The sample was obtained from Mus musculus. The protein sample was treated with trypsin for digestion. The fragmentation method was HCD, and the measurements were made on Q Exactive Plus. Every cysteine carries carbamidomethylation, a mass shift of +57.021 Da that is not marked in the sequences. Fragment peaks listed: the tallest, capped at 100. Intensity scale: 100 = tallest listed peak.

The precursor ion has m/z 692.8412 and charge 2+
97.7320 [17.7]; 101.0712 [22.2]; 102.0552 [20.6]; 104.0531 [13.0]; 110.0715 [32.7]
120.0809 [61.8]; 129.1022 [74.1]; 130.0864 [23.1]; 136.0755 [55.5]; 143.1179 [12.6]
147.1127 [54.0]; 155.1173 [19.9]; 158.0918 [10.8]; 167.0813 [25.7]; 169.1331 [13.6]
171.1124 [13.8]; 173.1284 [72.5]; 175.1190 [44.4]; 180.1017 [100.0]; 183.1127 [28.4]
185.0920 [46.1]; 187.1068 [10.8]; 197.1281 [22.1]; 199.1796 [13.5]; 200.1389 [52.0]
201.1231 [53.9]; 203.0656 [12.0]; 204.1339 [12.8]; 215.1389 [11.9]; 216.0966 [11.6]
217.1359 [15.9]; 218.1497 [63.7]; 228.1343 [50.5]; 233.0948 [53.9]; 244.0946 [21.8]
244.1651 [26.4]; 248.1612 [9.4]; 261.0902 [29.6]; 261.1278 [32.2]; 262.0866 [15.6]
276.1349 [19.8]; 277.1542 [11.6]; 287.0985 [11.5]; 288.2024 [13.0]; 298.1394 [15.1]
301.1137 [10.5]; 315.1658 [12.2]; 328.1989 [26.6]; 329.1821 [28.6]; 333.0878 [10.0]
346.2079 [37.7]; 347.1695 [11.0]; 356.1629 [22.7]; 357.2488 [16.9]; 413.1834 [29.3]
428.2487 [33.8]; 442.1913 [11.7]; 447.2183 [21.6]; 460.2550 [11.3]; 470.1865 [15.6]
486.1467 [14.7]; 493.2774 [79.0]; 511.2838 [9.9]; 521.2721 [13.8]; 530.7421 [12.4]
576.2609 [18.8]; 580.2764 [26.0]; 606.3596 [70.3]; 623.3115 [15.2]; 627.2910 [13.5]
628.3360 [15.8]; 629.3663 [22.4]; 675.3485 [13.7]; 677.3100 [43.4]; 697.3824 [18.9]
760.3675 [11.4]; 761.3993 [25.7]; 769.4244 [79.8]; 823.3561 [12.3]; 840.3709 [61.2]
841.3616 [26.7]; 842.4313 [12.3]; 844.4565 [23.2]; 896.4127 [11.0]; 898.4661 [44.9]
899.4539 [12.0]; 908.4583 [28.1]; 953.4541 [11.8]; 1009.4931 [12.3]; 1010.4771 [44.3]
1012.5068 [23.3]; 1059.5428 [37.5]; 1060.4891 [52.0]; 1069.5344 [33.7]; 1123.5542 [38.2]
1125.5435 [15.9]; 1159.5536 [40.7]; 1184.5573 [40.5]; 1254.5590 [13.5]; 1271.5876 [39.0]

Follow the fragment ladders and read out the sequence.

With m/z 692.8412 and charge 2+, the precursor has a neutral mass of 1383.668 Da.

Series: y; read from: C-terminus; start: water plus a proton (19.018):
y1 147.1127: +128.0949 = K
y2 218.1497: +71.0370 = A
y3 346.2079: +128.0582 = Q
y4 493.2774: +147.0695 = F
y5 606.3596: +113.0822 = L/I
y6 769.4244: +163.0648 = Y
y7 898.4661: +129.0417 = E
y8 1012.5068: +114.0407 = N
y9 1069.5344: +57.0276 = G
y10 1184.5573: +115.0229 = D
y11 1271.5876: +87.0303 = S
MH+ - last y ion: 113.09 = L/I

It matches LSDGNEYLFQAK, which is 1383.667 Da by calculation. These steps cannot tell L from I.

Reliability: very high, 99%
Assignments:
101.0712: imm(Q)
102.0552: imm(E)
120.0809: imm(F)
129.1022: y(1)-H2O
130.0864: y(1)-NH3
136.0755: imm(Y)
147.1127: y(1)
173.1284: a(2)
183.1127: b(2)-H2O
200.1389: y(2)-H2O
201.1231: b(2)
218.1497: y(2)
287.0985: DGN internal
298.1394: b(3)-H2O
301.1137: GNE internal
328.1989: y(3)-H2O
329.1821: y(3)-NH3
346.2079: y(3)
347.1695: FQA internal
460.2550: LFQA internal
470.1865: b(5)-NH3
493.2774: y(4)
606.3596: y(5)
627.2910: y(11)-H2O++
769.4244: y(6)
898.4661: y(7)
1012.5068: y(8)
1069.5344: y(9)
1184.5573: y(10)
1254.5590: y(11)-NH3
1271.5876: y(11)